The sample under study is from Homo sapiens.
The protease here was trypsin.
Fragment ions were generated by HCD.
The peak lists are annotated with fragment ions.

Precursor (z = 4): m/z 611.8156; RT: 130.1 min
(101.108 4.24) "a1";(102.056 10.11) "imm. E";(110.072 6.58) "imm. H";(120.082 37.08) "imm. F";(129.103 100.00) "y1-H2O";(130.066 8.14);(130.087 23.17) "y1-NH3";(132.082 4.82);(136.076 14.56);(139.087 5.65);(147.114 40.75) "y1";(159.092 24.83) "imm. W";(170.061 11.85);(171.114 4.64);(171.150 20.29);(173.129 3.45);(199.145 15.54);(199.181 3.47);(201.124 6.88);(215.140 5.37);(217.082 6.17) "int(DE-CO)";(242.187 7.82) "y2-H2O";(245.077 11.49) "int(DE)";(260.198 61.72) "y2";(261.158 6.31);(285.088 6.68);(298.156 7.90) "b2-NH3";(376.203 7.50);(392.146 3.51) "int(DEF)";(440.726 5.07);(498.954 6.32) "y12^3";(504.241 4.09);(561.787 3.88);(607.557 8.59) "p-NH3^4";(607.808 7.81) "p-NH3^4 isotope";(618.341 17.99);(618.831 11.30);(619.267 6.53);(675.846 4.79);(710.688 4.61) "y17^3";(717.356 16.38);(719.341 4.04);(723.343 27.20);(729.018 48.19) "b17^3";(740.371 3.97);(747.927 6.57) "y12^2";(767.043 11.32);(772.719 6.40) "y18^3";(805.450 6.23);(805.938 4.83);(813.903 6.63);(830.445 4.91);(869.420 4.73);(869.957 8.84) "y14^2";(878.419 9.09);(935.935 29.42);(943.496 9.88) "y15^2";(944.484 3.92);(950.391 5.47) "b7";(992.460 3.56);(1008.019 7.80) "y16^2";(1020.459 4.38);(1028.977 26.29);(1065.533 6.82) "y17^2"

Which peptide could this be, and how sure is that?
KWDEFEDILEERRHVSDLK
Certainty: 0.99